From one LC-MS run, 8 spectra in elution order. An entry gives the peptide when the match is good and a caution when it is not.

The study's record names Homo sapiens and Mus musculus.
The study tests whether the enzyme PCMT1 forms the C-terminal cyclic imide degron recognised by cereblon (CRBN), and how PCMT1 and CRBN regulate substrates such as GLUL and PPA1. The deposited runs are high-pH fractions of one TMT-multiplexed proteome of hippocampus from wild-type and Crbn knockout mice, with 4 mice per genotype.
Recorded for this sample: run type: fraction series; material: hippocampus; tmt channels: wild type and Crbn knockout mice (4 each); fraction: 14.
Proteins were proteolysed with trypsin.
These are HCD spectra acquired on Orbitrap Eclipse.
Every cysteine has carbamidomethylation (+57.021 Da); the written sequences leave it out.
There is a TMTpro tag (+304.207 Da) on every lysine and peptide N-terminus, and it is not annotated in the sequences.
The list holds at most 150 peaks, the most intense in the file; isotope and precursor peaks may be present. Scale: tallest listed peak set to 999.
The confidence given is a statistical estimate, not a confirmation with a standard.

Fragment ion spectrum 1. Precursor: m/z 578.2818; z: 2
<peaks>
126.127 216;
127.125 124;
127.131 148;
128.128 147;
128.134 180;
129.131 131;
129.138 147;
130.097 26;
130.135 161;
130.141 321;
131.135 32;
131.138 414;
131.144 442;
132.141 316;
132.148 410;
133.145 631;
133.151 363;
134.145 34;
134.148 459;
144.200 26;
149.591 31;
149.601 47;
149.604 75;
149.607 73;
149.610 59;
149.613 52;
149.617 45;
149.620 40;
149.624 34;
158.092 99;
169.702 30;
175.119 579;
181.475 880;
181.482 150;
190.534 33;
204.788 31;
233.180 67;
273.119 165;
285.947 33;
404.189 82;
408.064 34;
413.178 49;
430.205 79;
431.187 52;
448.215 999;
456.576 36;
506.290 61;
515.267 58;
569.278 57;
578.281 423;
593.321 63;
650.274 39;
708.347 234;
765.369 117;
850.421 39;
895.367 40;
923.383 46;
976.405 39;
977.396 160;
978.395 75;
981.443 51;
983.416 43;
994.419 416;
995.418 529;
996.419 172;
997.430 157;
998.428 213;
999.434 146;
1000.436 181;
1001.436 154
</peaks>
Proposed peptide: GGSSDGTDR 75%
Identified fragments: 175.119 y(1) +R | 448.215 y(4) +GTD | 650.274 y(6) +SD | 506.290 b(3) +GGS | 593.321 b(4) +S | 708.347 b(5) +D | 765.369 b(6) +G | 981.443 b(8) +TD | 158.092 y(1)-NH3 | 273.119 y(2)-NH3 | 430.205 y(4)-H2O | 431.187 y(4)-NH3 | 569.278 p-H2O²⁺ | 578.281 p²⁺ | 126.127 reporter ion | 127.125 reporter ion | 127.131 reporter ion | 128.128 reporter ion | 128.134 reporter ion | 129.131 reporter ion | 129.138 reporter ion | 130.135 reporter ion | 130.141 reporter ion | 131.135 reporter ion | 131.138 reporter ion | 131.144 reporter ion | 132.141 reporter ion | 132.148 reporter ion | 133.145 reporter ion | 133.151 reporter ion | 134.145 reporter ion | 134.148 reporter ion

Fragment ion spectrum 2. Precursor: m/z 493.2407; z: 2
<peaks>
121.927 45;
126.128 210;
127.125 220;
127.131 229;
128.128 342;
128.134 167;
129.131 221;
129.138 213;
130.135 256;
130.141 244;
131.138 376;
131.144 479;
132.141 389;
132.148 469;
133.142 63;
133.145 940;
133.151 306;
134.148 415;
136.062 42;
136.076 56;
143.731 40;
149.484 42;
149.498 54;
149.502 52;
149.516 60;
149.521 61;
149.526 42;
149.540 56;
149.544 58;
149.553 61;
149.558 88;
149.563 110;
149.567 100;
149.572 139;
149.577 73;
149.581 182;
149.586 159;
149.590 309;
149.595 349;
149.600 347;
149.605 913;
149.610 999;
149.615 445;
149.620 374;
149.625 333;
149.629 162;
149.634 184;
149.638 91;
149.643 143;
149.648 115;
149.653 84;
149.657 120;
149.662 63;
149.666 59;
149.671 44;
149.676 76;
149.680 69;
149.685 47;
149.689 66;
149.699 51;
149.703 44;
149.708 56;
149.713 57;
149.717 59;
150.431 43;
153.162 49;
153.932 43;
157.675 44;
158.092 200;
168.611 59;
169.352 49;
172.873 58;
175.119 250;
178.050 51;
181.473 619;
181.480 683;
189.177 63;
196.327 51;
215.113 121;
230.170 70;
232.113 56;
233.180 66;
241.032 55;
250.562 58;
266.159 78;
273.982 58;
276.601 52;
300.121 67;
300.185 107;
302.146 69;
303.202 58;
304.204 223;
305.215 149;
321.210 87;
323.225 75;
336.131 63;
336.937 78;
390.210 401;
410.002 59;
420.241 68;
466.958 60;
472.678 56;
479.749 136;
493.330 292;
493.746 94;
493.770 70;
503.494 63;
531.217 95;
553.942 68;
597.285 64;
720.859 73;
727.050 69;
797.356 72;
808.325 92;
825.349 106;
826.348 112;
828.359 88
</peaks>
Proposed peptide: unknown

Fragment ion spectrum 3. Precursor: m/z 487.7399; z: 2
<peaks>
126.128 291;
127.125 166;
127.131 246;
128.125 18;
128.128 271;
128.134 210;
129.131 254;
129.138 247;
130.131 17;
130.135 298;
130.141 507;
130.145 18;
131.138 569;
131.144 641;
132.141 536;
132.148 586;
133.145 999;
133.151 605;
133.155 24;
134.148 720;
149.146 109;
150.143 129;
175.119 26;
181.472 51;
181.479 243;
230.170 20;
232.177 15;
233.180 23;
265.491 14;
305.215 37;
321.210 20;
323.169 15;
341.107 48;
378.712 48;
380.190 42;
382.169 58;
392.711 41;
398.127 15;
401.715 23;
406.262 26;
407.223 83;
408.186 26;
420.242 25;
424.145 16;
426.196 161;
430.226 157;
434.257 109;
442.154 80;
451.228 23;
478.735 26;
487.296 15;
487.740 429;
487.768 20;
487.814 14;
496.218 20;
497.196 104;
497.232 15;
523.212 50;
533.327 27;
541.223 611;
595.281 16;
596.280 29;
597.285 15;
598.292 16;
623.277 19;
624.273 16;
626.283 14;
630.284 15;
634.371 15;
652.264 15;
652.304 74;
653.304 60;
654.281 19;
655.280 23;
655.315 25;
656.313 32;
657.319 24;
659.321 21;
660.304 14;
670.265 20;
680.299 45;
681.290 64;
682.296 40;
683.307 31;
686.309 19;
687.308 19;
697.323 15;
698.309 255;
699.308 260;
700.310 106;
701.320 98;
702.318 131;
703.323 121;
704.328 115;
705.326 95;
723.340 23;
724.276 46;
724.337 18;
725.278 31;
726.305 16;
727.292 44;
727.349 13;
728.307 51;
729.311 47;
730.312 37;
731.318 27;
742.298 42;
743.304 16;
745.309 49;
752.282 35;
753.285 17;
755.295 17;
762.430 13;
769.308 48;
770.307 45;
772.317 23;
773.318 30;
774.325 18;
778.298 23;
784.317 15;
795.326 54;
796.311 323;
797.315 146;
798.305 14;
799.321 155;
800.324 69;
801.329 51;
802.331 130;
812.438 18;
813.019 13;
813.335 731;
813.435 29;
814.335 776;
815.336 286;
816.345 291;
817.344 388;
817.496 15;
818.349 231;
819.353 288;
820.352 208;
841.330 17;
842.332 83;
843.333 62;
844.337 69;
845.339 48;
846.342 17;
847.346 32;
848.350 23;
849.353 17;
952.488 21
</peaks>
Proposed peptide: unidentified

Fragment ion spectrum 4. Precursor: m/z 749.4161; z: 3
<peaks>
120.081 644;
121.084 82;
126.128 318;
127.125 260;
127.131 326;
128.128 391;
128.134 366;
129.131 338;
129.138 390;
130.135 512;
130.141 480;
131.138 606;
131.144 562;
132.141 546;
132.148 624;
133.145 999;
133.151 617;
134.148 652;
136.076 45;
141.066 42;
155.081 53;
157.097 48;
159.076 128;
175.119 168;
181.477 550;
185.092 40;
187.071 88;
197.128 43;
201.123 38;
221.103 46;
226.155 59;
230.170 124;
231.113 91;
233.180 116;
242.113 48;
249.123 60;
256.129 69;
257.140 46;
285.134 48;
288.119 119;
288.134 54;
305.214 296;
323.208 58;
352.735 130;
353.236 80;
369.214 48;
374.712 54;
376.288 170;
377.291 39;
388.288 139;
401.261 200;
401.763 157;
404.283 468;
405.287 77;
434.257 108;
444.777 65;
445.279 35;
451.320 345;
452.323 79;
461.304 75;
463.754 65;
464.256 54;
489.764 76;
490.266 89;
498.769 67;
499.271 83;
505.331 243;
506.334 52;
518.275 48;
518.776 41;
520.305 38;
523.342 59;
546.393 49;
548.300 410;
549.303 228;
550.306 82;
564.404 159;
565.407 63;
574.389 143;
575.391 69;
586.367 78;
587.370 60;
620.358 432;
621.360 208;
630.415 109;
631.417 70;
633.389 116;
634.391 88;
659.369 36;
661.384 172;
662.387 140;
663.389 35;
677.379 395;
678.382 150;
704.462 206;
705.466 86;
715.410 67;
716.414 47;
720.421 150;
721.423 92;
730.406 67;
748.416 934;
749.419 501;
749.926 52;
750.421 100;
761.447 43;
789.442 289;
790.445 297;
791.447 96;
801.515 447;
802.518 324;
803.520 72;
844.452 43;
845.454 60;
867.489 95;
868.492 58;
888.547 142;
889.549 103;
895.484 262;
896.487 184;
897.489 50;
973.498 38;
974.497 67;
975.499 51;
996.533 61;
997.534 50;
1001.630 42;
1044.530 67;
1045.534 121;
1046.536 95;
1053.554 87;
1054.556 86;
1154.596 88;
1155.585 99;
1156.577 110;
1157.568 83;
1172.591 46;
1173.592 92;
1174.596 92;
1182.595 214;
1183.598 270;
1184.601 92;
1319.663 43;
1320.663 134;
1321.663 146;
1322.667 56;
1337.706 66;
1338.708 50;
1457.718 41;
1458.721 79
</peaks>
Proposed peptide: no confident match
Part of the spectrum fits: ENIQHFQAEEEANLLR, 3+, precursor 749.06. Ions: 175.119 y(1) | 548.300 b(2) | 586.367 y(5) | 661.384 b(3) | 715.410 y(6) | 789.442 b(4) | 844.452 y(7) | 973.498 y(8) | 1044.530 y(9) | 1172.591 y(10) | 1319.663 y(11)

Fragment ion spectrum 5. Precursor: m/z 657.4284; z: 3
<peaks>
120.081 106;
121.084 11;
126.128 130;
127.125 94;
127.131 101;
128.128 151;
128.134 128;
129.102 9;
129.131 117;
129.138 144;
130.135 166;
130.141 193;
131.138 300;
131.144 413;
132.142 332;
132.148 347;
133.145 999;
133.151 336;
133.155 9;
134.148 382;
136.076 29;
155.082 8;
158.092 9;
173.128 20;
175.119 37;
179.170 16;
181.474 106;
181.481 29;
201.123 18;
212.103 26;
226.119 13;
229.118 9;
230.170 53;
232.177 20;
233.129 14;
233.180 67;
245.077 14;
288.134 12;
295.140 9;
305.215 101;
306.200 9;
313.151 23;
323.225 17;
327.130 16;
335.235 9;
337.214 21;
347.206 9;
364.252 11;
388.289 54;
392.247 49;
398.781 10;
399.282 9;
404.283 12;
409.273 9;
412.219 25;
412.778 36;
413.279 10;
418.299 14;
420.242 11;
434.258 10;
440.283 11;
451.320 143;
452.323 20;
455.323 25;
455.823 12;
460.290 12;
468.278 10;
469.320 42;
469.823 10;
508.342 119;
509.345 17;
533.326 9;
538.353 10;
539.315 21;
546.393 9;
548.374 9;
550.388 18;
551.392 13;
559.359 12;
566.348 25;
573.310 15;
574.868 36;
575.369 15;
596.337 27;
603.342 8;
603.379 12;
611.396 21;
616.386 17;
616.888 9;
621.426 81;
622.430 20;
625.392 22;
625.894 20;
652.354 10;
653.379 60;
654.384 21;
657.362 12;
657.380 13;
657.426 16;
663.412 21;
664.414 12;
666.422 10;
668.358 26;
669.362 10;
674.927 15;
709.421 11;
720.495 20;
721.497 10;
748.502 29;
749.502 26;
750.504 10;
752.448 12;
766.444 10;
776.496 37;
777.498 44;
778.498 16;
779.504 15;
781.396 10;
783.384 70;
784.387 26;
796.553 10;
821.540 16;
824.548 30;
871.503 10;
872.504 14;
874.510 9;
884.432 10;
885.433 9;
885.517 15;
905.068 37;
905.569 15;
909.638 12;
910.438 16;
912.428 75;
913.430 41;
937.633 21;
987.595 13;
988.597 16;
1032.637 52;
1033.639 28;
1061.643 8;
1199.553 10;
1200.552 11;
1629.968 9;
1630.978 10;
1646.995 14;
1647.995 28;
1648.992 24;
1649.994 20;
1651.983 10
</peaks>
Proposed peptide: no confident match
Part of the spectrum fits: SKLPNTVLGK, 3+, precursor 657.09. Ions: 451.320 y(1) | 508.342 y(2) | 621.426 y(3) | 720.495 y(4) | 821.540 y(5) | 824.548 b(2) | 937.633 b(3) | 1032.637 y(7)

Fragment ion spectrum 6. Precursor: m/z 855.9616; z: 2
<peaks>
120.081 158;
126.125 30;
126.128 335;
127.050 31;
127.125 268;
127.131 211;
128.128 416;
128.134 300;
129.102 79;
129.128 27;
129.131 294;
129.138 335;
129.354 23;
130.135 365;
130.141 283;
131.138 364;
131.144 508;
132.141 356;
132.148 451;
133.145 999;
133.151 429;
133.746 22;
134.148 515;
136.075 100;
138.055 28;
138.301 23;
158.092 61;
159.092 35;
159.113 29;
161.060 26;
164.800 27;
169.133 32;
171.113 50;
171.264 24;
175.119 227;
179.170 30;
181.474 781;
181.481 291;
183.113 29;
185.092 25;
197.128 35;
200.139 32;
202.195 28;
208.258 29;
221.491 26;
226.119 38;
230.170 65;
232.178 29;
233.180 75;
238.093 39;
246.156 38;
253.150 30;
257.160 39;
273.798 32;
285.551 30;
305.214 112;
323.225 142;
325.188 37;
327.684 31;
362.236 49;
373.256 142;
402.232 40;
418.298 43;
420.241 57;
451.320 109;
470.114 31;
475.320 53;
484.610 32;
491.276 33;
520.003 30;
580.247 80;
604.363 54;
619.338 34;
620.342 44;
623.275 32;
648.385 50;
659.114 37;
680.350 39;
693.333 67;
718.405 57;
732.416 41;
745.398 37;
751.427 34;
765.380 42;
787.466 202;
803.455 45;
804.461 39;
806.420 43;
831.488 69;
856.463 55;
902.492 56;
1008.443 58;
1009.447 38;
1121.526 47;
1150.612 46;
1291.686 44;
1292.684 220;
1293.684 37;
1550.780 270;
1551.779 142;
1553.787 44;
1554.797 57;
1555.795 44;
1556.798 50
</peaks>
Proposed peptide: DAAGIAMEAIAFAR 90%
Mass error: -0.5 ppm; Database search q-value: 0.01; Order not shown by the fragments: A3-G4, M7-E8, A9-F12
Identified fragments: 175.119 y(1) +R | 246.156 y(2) +A | 648.385 y(6) | 1291.686 y(13) | 420.241 b(1) +D | 491.276 b(2) +A | 619.338 b(4) +AG | 732.416 b(5) +I | 803.455 b(6) +A | 158.092 y(1)-NH3 | 120.081 imm(F) | 305.214 tag ion | 126.125 reporter ion | 126.128 reporter ion | 127.125 reporter ion | 127.131 reporter ion | 128.128 reporter ion | 128.134 reporter ion | 129.128 reporter ion | 129.131 reporter ion | 129.138 reporter ion | 130.135 reporter ion | 130.141 reporter ion | 131.138 reporter ion | 131.144 reporter ion | 132.141 reporter ion | 132.148 reporter ion | 133.145 reporter ion | 133.151 reporter ion | 134.148 reporter ion | 804.461 b(6) isotope

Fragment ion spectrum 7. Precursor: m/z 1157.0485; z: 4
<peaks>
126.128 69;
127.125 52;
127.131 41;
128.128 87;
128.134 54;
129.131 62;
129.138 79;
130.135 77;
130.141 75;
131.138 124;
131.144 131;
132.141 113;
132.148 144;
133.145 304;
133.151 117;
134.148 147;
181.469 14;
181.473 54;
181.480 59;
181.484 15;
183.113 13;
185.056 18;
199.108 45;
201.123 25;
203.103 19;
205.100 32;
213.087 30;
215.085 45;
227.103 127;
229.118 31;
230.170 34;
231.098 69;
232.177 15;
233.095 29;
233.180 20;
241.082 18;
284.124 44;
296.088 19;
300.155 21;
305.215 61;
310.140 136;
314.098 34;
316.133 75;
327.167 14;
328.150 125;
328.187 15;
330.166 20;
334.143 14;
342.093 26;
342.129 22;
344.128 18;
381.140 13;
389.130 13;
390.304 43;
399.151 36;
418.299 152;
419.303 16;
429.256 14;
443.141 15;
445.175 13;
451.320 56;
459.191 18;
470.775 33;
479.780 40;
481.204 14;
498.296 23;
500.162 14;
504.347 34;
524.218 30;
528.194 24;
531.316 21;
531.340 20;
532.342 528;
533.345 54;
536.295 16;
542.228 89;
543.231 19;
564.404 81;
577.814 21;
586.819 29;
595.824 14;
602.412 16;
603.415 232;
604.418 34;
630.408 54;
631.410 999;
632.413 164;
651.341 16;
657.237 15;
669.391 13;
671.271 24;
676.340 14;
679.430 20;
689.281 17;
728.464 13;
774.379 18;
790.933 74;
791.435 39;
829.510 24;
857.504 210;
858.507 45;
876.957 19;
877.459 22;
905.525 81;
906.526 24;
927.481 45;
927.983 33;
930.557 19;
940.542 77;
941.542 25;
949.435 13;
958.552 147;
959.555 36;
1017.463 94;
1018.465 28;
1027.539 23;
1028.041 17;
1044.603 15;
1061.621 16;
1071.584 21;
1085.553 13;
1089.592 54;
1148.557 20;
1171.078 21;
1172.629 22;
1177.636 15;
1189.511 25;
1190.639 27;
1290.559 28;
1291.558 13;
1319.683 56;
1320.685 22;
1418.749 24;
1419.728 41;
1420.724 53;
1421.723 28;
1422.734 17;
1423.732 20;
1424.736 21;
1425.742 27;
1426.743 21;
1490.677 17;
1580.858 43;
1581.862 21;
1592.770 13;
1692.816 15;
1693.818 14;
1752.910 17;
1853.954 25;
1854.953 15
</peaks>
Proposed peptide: unassigned

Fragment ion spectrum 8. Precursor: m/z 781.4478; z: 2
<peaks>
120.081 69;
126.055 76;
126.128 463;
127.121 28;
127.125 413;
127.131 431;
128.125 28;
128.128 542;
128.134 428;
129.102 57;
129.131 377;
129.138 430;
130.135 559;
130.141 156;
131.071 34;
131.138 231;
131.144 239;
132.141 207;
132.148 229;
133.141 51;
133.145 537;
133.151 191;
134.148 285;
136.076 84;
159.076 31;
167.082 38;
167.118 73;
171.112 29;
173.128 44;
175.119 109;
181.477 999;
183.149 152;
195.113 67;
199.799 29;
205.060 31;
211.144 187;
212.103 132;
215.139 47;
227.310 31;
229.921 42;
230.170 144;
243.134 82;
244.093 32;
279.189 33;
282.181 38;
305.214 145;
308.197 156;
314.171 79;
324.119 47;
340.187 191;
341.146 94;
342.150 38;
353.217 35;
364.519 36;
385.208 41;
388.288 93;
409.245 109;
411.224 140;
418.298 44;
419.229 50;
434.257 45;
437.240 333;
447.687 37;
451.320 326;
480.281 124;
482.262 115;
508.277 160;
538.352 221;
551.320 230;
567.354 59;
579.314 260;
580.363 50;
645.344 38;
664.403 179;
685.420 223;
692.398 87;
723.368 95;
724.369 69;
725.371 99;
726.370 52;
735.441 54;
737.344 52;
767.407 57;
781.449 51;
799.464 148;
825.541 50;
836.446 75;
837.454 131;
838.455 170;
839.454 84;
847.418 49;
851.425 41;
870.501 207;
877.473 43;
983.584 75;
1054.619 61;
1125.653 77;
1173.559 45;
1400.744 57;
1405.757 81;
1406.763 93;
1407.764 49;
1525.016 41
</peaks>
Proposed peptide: not identified